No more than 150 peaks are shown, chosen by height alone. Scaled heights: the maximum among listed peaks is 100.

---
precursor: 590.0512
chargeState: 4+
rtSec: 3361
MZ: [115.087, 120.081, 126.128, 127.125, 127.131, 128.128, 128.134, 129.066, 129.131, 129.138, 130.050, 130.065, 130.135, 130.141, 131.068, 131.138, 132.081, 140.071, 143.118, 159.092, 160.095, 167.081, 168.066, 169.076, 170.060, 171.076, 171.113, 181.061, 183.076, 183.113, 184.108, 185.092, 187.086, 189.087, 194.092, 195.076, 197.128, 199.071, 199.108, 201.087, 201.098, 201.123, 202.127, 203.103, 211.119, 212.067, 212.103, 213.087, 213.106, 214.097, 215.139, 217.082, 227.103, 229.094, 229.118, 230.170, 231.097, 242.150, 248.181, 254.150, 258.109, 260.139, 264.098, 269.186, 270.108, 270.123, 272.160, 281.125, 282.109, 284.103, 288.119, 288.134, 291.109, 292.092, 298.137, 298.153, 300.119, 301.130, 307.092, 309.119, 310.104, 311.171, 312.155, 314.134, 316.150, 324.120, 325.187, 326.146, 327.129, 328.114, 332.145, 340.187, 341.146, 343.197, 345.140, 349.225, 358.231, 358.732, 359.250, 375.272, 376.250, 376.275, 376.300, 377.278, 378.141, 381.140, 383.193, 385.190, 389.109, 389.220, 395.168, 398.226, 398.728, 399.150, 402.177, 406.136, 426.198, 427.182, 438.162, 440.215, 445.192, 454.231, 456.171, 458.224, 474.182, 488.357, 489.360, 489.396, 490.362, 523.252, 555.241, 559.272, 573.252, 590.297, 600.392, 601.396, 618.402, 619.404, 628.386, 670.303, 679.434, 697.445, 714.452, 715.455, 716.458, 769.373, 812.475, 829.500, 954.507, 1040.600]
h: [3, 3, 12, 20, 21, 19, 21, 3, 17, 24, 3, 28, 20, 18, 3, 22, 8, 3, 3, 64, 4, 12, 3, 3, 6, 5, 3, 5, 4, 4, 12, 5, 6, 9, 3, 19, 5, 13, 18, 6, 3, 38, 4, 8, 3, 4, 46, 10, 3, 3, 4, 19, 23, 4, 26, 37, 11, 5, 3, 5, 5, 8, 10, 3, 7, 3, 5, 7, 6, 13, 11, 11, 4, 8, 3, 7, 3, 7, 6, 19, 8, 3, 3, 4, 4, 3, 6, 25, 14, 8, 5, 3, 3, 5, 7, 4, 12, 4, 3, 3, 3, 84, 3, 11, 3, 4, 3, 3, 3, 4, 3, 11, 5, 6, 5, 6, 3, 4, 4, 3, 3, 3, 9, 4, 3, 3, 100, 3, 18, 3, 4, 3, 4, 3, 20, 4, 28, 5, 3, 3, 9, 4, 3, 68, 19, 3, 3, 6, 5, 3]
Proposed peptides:
- VESEAGLTETWNPNNPELK(+229.16): high, 99%
Intensity explained: 75%
Bonds covered: 10 of 18
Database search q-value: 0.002
Fragment assignments: 376.275 (y1) | 489.360 (y2) | 618.402 (y3) | 715.455 (y4) | 358.231 (y4^2+) | 829.500 (y5) | 1040.600 (y7) | 229.118 (b2) | 316.150 (b3) | 445.192 (b4) | 573.252 (b6) | 359.250 (y1-NH3) | 600.392 (y3-H2O) | 697.445 (y4-H2O) | 349.225 (y4-H2O^2+) | 812.475 (y5-NH3) | 298.137 (b3-H2O) | 427.182 (b4-H2O) | 555.241 (b6-H2O) | 769.373 (b8-H2O) | 201.123 (a2) | 129.066 (int. AG) | 143.118 (int. GL-CO) | 171.113 (int. GL) | 183.076 (int. EA-H2O) | 184.108 (int. NP-CO) | 189.087 (int. ES-CO) | 197.128 (int. LT-H2O) | 199.071 (int. ES-H2O) | 199.108 (int. PE-CO) | 201.087 (int. EA) | 201.098 (int. NN-CO) | 203.103 (int. TE-CO) | 212.103 (int. NP) | 213.087 (int. TE-H2O) | 215.139 (int. LT) | 217.082 (int. ES) | 227.103 (int. PE) | 229.094 (int. NN) | 231.097 (int. TE) | 242.150 (int. AGL) | 254.150 (int. GLT-H2O) | 258.109 (int. EAG) | 260.139 (int. TW-CO) | 270.108 (int. SEA-H2O) | 270.123 (int. TW-H2O) | 272.160 (int. GLT) | 288.119 (int. SEA) | 288.134 (int. TW) | 301.130 (int. WN) | 314.134 (int. TET-H2O) | 326.146 (int. NPN) | 332.145 (int. TET) | 340.187 (int. PEL) | 341.146 (int. NPE) | 343.197 (int. AGLT) | 345.140 (int. SEAG) | 402.177 (int. TWN) | 454.231 (int. NPEL) | 159.092 (imm. W) | 230.170 (intact tag) | 126.128 (tag reporter) | 127.125 (tag reporter) | 127.131 (tag reporter) | 128.128 (tag reporter) | 128.134 (tag reporter) | 129.131 (tag reporter) | 129.138 (tag reporter) | 130.135 (tag reporter) | 130.141 (tag reporter) | 131.138 (tag reporter) | 160.095 (imm. W 13C) | 202.127 (a2 13C) | 213.106 (int. NP 13C) | 358.732 (y4^2+ 13C) | 377.278 (y1 13C) | 490.362 (y2 13C) | 601.396 (y3-H2O 13C) | 619.404 (y3 13C) | 716.458 (y4 13C)

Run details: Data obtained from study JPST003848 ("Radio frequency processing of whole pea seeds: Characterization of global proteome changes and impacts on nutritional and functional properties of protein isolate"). The analysed material came from Lathyrus oleraceus subsp. oleraceus. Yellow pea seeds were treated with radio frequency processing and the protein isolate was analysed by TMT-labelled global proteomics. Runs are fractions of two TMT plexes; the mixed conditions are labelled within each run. Proteolytic enzyme: trypsin. The spectra come from Q Exactive, and fragmentation was by HCD.